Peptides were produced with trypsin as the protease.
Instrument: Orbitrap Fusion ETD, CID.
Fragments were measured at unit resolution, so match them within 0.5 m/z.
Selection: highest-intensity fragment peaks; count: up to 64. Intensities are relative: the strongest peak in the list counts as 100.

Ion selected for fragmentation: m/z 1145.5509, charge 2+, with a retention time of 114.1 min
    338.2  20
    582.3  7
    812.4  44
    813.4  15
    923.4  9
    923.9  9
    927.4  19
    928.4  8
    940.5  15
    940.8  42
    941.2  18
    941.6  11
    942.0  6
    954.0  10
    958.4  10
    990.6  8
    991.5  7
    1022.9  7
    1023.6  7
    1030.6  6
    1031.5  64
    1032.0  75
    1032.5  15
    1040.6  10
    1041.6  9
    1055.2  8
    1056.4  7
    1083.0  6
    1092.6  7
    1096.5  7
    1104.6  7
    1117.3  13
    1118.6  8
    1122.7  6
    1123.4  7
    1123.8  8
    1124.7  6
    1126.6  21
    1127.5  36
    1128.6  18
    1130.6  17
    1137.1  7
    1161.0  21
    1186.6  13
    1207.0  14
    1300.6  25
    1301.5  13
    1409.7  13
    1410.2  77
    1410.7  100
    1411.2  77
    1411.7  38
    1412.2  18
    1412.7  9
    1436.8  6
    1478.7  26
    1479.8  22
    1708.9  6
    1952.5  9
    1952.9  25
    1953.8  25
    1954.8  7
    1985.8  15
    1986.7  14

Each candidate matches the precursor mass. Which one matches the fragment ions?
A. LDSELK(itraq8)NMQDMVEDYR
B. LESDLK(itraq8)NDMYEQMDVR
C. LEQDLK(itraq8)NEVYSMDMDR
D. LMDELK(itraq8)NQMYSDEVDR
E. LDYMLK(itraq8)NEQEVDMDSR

(A)
b and y ions matched: 14 for A, 6 for B, 2 for C, 1 for D and 1 for E.

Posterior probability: 99%
Identified fragments: y2+ 338.2, y4+ 582.3, y6+ 812.4, y6+ iso1 813.4, y12++ 923.4, y7+ 927.4, y7+ iso1 928.4, b6+ 990.6, y14++ 1032.0, b7+ 1104.6, y9+ 1186.6, y10+ 1300.6, y10+ iso1 1301.5, b10+ 1478.7, b10+ iso1 1479.8, b12+ 1708.9, b14+ 1952.9, b14+ iso1 1953.8